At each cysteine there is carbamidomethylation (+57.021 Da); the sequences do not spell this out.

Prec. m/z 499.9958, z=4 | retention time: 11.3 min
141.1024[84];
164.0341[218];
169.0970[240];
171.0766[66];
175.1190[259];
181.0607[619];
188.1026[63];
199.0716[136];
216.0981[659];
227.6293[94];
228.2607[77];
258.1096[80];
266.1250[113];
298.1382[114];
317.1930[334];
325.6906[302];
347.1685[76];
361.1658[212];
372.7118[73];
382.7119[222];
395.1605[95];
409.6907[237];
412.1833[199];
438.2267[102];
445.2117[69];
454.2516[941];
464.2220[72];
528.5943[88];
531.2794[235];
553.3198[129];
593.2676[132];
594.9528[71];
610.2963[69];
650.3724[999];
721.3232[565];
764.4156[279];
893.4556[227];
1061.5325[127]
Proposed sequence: SQPTHQEQPAENPVHAAR [99%]
PTMs: none
Molecular formula: C83H129N29O29
Calculated mass: 1995.9511 Da
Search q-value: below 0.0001
Source protein: Methyl-accepting chemotaxis protein (CCNA_02402, A0A0H3CAJ9)
Position in protein: 486-503
Ions assigned: 175.1190 [y(1)]; 317.1930 [y(3)]; 454.2516 [y(4)]; 227.6293 [y(4)^2]; 553.3198 [y(5)]; 650.3724 [y(6)]; 325.6906 [y(6)^2]; 764.4156 [y(7)]; 382.7119 [y(7)^2]; 893.4556 [y(8)]; 531.2794 [y(10)^2]; 528.5943 [y(14)^3]; 216.0981 [b(2)]; 438.2267 [y(8)-H2O^2]; 199.0716 [b(2)-NH3]; 188.1026 [a(2)]; 141.1024 [int PA-CO]; 169.0970 [int PA]; 258.1096 [int QE]; 266.1250 [int HQ]; 298.1382 [int PAE]; 412.1833 [int PAEN]; 464.2220 [int QPTH]; 593.2676 [int PTHQE]; 721.3232 [int PTHQEQ]

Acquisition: The sample was prepared from Caulobacter vibrioides. Conditions of this sample: strain: NA1000 derivative; material: cells; extract: anti-FLAG co-immunoprecipitation after formaldehyde crosslinking. The sample was digested using trypsin. Spectra from Q Exactive Plus, fragmentation method HCD.